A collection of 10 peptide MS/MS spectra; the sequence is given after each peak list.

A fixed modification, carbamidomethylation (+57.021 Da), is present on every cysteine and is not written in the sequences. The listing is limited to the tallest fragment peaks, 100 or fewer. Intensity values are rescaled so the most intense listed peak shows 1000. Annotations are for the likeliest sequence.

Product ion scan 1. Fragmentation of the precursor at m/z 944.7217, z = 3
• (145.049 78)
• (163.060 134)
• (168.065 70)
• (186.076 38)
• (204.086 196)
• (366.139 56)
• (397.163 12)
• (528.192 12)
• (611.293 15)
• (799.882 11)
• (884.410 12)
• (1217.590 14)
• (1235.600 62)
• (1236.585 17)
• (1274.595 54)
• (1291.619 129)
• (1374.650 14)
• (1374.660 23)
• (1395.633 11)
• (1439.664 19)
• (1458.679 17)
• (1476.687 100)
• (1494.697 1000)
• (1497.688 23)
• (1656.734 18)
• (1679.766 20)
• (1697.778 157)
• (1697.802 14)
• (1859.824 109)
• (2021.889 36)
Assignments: 397.163 -> b(3) +VCH, 611.293 -> b(5) +TI, 168.065 -> HexNAc-2H2O, 186.076 -> HexNAc-H2O, 204.086 -> HexNAc, 366.139 -> HexHexNAc, 528.192 -> Hex2HexNAc, 1291.619 -> Y0, 1494.697 -> Y1, 1697.778 -> Y2, 1859.824 -> Y3, 2021.889 -> Y4
Matches:
1. VCHTIQN[Glycan:HexNAc2Hex7]YTR | probable, 90%
Modified residues: an N-glycan of composition HexNAc2Hex7 on N7
Precursor error: +0.3 ppm
Matched intensity: 74%

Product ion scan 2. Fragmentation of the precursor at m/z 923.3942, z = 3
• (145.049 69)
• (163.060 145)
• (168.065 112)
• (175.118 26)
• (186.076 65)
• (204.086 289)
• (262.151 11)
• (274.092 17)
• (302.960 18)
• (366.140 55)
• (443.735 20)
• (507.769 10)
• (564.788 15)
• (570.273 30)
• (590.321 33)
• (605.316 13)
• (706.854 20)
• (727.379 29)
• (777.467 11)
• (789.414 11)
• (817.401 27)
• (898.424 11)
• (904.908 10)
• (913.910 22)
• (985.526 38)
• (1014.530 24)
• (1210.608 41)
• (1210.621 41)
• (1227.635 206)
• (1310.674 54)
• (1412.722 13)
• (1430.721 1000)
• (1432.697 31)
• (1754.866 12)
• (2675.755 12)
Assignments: 175.118 -> y(1) +R, 262.151 -> y(2) +S, 590.321 -> y(5) +SQI, 727.379 -> y(6) +H, 1014.530 -> y(9) +SSL, 507.769 -> y(9) 2+, 564.788 -> y(10) 2+ +N, 168.065 -> HexNAc-2H2O, 186.076 -> HexNAc-H2O, 204.086 -> HexNAc, 366.140 -> HexHexNAc, 817.401 -> Y2 2+, 898.424 -> Y3 2+, 1227.635 -> Y0, 1430.721 -> Y1
Matches:
1. VN[Glycan:HexNAc2Hex7]SSLHSQISR | probable, 90%
Modified residues: an N-glycan of composition HexNAc2Hex7 on N2
Precursor error: -1.6 ppm
Matched intensity: 75%

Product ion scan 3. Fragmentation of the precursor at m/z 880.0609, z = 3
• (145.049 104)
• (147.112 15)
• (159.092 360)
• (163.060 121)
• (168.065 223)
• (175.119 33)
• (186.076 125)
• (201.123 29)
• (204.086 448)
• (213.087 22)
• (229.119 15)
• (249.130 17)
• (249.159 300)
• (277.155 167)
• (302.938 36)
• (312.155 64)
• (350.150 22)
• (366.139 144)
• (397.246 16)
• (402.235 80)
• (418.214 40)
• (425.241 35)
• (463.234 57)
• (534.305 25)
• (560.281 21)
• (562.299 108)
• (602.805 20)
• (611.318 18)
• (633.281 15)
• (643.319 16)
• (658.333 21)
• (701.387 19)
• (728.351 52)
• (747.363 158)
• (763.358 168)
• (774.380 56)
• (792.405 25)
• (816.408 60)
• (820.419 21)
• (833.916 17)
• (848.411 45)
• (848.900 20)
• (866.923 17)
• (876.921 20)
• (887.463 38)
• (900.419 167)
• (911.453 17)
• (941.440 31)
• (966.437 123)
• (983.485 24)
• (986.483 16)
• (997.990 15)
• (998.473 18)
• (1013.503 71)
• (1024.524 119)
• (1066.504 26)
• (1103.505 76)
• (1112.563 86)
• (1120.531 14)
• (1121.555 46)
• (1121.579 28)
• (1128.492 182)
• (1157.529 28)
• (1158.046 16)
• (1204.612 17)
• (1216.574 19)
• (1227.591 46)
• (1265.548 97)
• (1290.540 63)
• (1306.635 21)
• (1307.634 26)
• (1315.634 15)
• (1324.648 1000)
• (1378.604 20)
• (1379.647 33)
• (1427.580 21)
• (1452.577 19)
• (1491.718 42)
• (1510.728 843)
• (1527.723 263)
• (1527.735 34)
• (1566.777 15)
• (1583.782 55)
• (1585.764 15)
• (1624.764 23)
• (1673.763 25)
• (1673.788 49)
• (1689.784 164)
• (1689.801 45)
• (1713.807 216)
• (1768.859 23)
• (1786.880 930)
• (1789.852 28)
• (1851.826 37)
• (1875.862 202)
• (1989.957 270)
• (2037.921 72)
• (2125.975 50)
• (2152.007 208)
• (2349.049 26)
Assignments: 175.119 -> y(1) +R, 1307.634 -> y(11), 277.155 -> b(2) +IY, 463.234 -> b(3) +W, 560.281 -> b(4) +P, 774.380 -> b(6) +DV, 887.463 -> b(7) +I, 1024.524 -> b(8) +H, 1121.579 -> b(9) +P, 792.405 -> y(7)-H2O, 249.159 -> a(2), 168.065 -> HexNAc-2H2O, 186.076 -> HexNAc-H2O, 204.086 -> HexNAc, 366.139 -> HexHexNAc, 1157.529 -> Y4 2+, 1583.782 -> Y0, 1786.880 -> Y1, 1989.957 -> Y2, 2152.007 -> Y3, 312.155 -> int(PDV), 425.241 -> int(PDVI), 562.299 -> int(PDVIH), 159.092 -> Imm-W
Matches:
1. IYWPDVIHPSSN[Glycan:HexNAc2Hex4]R | probable, 90%
Modified residues: an N-glycan of composition HexNAc2Hex4 on N12
Precursor error: +0.6 ppm
Matched intensity: 40%

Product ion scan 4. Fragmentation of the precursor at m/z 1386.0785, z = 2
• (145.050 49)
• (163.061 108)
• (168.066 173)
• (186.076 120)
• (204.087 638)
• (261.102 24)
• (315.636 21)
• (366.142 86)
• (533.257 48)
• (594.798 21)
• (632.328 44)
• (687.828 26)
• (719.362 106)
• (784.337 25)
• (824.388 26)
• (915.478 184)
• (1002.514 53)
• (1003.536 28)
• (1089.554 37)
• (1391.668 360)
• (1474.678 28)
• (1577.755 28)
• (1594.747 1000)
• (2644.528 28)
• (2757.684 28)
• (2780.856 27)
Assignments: 533.257 -> y(4), 632.328 -> y(5) +V, 719.362 -> y(6) +S, 915.478 -> y(8) +PV, 1002.514 -> y(9) +S, 1089.554 -> y(10) +S, 168.066 -> HexNAc-2H2O, 186.076 -> HexNAc-H2O, 204.087 -> HexNAc, 366.142 -> HexHexNAc, 1391.668 -> Y0, 1594.747 -> Y1
Matches:
1. TSN[Glycan:HexNAc2Hex6]SSPVSVEQEK as its M+1 isotope | probable, 90%
Modified residues: an N-glycan of composition HexNAc2Hex6 on N3
Matched intensity: 86%

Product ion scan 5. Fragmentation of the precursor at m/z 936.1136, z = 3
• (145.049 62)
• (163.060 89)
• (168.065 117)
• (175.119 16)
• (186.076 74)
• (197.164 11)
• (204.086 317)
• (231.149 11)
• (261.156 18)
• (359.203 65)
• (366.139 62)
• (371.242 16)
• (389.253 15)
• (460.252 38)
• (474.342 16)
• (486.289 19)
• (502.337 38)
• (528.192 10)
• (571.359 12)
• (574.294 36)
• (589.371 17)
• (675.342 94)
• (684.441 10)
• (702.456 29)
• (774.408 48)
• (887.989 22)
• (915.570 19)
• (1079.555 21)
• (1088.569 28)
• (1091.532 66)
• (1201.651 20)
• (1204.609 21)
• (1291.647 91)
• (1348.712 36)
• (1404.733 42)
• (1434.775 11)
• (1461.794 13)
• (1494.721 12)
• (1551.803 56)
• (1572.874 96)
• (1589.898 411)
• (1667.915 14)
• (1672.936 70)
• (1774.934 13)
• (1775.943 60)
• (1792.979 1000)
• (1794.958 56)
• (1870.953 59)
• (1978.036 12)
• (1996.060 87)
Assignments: 175.119 -> y(1) +R, 359.203 -> y(3) +PS, 460.252 -> y(4) +T, 574.294 -> y(5) +N, 675.342 -> y(6) +T, 774.408 -> y(7) +V, 1088.569 -> y(10) +SIN, 1201.651 -> y(11) +L, 1348.712 -> y(12) +F, 1461.794 -> y(13) +L, 389.253 -> b(3) +KLF, 502.337 -> b(4) +L, 589.371 -> b(5) +S, 702.456 -> b(6) +I, 915.570 -> b(8) +NV, 371.242 -> b(3)-H2O, 571.359 -> b(5)-H2O, 684.441 -> b(6)-H2O, 474.342 -> a(4), 168.065 -> HexNAc-2H2O, 186.076 -> HexNAc-H2O, 204.086 -> HexNAc, 366.139 -> HexHexNAc, 528.192 -> Hex2HexNAc, 1079.555 -> Y3 2+, 1589.898 -> Y0, 1792.979 -> Y1, 1996.060 -> Y2
Matches:
1. KLFLSIN[Glycan:HexNAc2Hex5]VTNTPSR | probable, 90%
Modified residues: an N-glycan of composition HexNAc2Hex5 on N7
Precursor error: +0.9 ppm
Matched intensity: 75%

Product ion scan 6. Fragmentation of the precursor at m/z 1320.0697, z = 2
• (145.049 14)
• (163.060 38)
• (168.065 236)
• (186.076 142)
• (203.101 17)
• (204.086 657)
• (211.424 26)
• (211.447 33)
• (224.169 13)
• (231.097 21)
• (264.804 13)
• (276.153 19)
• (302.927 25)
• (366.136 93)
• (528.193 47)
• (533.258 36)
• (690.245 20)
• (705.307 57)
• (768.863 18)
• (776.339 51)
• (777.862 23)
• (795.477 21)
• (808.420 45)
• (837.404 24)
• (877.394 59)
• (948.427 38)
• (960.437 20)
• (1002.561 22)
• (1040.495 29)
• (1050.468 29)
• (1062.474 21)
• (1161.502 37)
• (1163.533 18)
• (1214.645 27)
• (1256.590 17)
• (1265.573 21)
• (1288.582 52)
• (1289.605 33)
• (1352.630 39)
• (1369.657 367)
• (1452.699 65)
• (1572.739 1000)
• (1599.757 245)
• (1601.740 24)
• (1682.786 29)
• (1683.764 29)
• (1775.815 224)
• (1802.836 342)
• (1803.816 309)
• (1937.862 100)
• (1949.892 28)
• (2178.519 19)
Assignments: 276.153 -> y(2) +EK, 533.258 -> y(4) +QE, 705.307 -> y(6) +GD, 776.339 -> y(7) +A, 877.394 -> y(8) +T, 948.427 -> y(9) +A, 1062.474 -> y(10) +N, 1369.657 -> y(13) +PPL, 231.097 -> b(2) +TE, 1352.630 -> y(13)-NH3, 1050.468 -> b(11)-NH3, 203.101 -> a(2), 168.065 -> HexNAc-2H2O, 186.076 -> HexNAc-H2O, 204.086 -> HexNAc, 366.136 -> HexHexNAc, 528.193 -> Hex2HexNAc, 1599.757 -> Y0, 1802.836 -> Y1
Matches:
1. TEPPLNATAGDQEEK with an N-glycan of about 1038 Da, composition not settled, taking the precursor as the M+1 isotope peak | probable, 90%

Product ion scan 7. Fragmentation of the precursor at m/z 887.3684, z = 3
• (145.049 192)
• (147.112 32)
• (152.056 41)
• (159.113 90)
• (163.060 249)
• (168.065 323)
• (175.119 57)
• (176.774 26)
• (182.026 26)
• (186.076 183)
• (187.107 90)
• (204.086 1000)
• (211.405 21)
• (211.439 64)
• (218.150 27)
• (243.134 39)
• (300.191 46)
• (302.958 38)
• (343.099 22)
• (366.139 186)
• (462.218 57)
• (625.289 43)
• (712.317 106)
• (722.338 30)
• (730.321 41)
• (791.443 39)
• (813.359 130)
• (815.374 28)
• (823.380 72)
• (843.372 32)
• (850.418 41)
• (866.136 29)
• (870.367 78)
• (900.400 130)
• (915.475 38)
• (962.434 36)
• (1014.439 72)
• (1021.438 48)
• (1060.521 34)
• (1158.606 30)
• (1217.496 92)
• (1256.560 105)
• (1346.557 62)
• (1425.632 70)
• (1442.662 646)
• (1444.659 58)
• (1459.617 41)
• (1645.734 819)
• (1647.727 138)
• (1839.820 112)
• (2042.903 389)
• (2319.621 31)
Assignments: 147.112 -> y(1) +K, 218.150 -> y(2) +A, 462.218 -> y(4) +DE, 625.289 -> y(5) +Y, 712.317 -> y(6) +S, 813.359 -> y(7) +T, 900.400 -> y(8) +S, 1014.439 -> y(9) +N, 1256.560 -> y(11) +LE, 187.107 -> b(2) +SV, 300.191 -> b(3) +L, 159.113 -> a(2), 168.065 -> HexNAc-2H2O, 186.076 -> HexNAc-H2O, 204.086 -> HexNAc, 366.139 -> HexHexNAc, 823.380 -> Y1 2+, 1442.662 -> Y0, 1645.734 -> Y1, 243.134 -> int(LE)
Matches:
1. SVLEN[Glycan:HexNAc2Hex5]STSYDEAK as its M+1 isotope | probable, 90%
Modified residues: an N-glycan of composition HexNAc2Hex5 on N5
Matched intensity: 65%

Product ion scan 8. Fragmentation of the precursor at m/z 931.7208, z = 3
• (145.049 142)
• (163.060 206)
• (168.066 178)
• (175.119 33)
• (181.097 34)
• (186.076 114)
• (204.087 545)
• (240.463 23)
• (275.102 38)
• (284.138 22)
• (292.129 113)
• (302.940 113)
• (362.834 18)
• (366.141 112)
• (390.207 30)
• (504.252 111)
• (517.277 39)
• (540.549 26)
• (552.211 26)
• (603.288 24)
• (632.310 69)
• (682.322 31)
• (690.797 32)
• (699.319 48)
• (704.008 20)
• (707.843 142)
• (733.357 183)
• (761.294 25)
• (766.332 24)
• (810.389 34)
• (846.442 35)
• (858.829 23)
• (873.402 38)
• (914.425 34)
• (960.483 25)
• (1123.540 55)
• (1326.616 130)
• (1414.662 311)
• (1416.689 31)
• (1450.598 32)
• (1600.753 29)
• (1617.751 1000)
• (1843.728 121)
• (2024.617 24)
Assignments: 175.119 -> y(1) +R, 390.207 -> y(3) +SQ, 504.252 -> y(5) +GG, 632.310 -> y(6) +Q, 733.357 -> y(7) +T, 846.442 -> y(8) +L, 960.483 -> y(9) +N, 1123.540 -> y(10) +Y, 292.129 -> b(2) +YQ, 682.322 -> b(5) +YNL, 275.102 -> b(2)-NH3, 552.211 -> b(4)-NH3, 766.332 -> b(6)-NH3, 168.066 -> HexNAc-2H2O, 186.076 -> HexNAc-H2O, 204.087 -> HexNAc, 366.141 -> HexHexNAc, 707.843 -> Y0 2+, 1414.662 -> Y0, 1617.751 -> Y1
Matches:
1. YQYN[Glycan:HexNAc2Hex6]LTQGGSQR | probable, 90%
Modified residues: an N-glycan of composition HexNAc2Hex6 on N4
Precursor error: +0.4 ppm
Matched intensity: 71%

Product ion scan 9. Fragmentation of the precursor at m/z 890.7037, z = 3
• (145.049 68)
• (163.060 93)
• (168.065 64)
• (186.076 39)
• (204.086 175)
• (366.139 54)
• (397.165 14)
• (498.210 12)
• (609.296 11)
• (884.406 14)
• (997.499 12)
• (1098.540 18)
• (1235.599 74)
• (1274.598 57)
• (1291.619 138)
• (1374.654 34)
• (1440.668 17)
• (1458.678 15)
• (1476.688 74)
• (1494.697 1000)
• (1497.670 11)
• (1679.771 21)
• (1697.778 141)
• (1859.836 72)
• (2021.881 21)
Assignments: 397.165 -> b(3) +VCH, 498.210 -> b(4) +T, 168.065 -> HexNAc-2H2O, 186.076 -> HexNAc-H2O, 204.086 -> HexNAc, 366.139 -> HexHexNAc, 1291.619 -> Y0, 1494.697 -> Y1, 1697.778 -> Y2, 1859.836 -> Y3, 2021.881 -> Y4
Matches:
1. VCHTIQN[Glycan:HexNAc2Hex6]YTR | probable, 90%
Modified residues: an N-glycan of composition HexNAc2Hex6 on N7
Precursor error: -0.1 ppm
Matched intensity: 77%

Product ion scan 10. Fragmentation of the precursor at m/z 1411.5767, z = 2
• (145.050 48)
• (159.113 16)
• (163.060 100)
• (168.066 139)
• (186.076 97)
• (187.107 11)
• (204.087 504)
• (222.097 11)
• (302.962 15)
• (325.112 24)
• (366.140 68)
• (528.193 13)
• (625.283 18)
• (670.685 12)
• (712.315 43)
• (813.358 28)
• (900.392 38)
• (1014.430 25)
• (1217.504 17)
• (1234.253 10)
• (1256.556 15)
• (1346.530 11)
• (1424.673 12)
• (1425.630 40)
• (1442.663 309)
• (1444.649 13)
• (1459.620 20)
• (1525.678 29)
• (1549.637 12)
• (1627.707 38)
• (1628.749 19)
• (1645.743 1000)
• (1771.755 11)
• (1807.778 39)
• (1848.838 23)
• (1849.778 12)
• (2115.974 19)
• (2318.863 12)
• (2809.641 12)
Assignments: 625.283 -> y(5), 712.315 -> y(6) +S, 813.358 -> y(7) +T, 900.392 -> y(8) +S, 1014.430 -> y(9) +N, 1256.556 -> y(11) +LE, 187.107 -> b(2) +SV, 159.113 -> a(2), 168.066 -> HexNAc-2H2O, 186.076 -> HexNAc-H2O, 204.087 -> HexNAc, 366.140 -> HexHexNAc, 528.193 -> Hex2HexNAc, 1442.663 -> Y0, 1645.743 -> Y1, 1848.838 -> Y2
Matches:
1. SVLEN[Glycan:HexNAc2Hex6]STSYDEAK as its M+1 isotope | probable, 90%
Modified residues: an N-glycan of composition HexNAc2Hex6 on N5
Matched intensity: 81%

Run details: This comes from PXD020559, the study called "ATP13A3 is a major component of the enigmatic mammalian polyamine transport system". organism=Cricetulus griseus. Membrane fractions solubilised with amphipol A8-35, reduced with DTT, alkylated with iodoacetamide, trypsin digested; label-free nano LC-MS/MS (uPAC column, Ultimate 3000) on a Q Exactive HF, HCD fragmentation, processed with MaxQuant. Protein cleavage by trypsin. Acquisition instrument: Q Exactive HF. Fragments with a clear isotope pattern were recalculated as singly charged ions.